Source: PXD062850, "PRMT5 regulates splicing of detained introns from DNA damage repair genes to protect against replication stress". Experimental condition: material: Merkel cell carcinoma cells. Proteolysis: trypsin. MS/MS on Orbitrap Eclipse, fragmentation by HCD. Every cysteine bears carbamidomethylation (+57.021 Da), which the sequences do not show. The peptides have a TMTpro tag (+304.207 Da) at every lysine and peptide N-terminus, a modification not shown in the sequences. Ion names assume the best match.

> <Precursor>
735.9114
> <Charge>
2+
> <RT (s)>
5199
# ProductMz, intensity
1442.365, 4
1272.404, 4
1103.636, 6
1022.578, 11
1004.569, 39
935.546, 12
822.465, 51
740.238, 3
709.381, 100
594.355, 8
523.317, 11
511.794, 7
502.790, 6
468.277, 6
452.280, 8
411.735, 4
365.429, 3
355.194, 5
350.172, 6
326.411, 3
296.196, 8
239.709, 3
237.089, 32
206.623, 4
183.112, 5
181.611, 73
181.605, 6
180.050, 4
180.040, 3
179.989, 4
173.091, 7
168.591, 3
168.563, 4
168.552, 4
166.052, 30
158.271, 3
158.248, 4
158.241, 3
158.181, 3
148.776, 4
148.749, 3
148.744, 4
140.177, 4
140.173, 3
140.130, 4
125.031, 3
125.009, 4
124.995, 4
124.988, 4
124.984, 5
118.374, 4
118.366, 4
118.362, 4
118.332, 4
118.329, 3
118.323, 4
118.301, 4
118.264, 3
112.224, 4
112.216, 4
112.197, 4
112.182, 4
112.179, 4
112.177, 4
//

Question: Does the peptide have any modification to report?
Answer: Yes, oxidation on M11.

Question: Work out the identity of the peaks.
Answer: [(166.052, "y1+"), (237.089, "y2+"), (350.172, "y3+"), (452.280, "b1+"), (523.317, "b2+"), (594.355, "b3+"), (709.381, "b4+"), (822.465, "b5+"), (935.546, "b6+"), (1022.578, "b7+"), (173.091, "y2-CH4SO+"), (1004.569, "b7-H2O+"), (1103.636, "b8-H2O+")]

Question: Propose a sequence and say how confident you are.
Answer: FAADIISVLAM(ox)
Conf.: 0.99

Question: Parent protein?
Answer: 26S proteasome non-ATPase regulatory subunit 2 (PSMD2, Q13200), residues 121 to 131.

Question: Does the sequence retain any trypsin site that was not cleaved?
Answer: Count: 0.